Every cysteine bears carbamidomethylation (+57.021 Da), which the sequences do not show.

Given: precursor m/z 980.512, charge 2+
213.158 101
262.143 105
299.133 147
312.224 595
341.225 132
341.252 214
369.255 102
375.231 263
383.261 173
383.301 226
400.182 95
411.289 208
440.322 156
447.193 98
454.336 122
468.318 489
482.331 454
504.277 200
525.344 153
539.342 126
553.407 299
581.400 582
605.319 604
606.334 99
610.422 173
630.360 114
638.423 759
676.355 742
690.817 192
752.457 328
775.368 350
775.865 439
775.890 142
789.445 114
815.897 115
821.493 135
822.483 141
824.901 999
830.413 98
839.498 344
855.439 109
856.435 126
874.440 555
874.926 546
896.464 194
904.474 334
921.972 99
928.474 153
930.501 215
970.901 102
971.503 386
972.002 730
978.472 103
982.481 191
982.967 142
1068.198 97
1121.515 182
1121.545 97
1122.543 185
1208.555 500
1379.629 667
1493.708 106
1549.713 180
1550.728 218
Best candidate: VLVVGLGNSGCDIATELSR (confidence 99%)
PTMs: only the fixed ones | Molecular formula: C82H142N24O29S | Calculated mass: 1959.0095 Da | Share of listed intensity explained: 70% | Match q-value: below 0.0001 | Source protein: Flavin-containing monooxygenase 3 (FMO3, P31513) | Location: 187-205 | Order not fixed by the main ion series: V1-L2, G10-C11, L17-R19
Identified fragments: b2 (213.158) | b3 (312.224) | y3 (375.231) | a4 (383.301) | b4 (411.289) | a5 (440.322) | b5 (468.318) | y4 (504.277) | a6 (553.407) | b6 (581.400) | y5 (605.319) | b7 (638.423) | y6 (676.355) | b8 (752.457) | y15^2+ (775.368) | y15^2+ isotope (775.865) | y7 (789.445) | y16-H2O^2+ (815.897) | b9-H2O (821.493) | b9-NH3 (822.483) | y16^2+ (824.901) | b9 (839.498) | y17^2+ (874.440) | y8 (904.474) | y18-H2O^2+ (921.972) | prec-H2O^2+ (971.503) | prec-NH3^2+ (972.002) | y10 (1121.515) | y11 (1208.555) | y13 (1379.629) | y15 (1549.713) | y15 isotope (1550.728)

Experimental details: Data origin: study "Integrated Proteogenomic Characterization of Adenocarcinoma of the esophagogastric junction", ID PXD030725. Sample from Homo sapiens. Conditions of this sample: material: esophagogastric junction tissue. Digestion enzyme: trypsin. Source instrument: autoflex.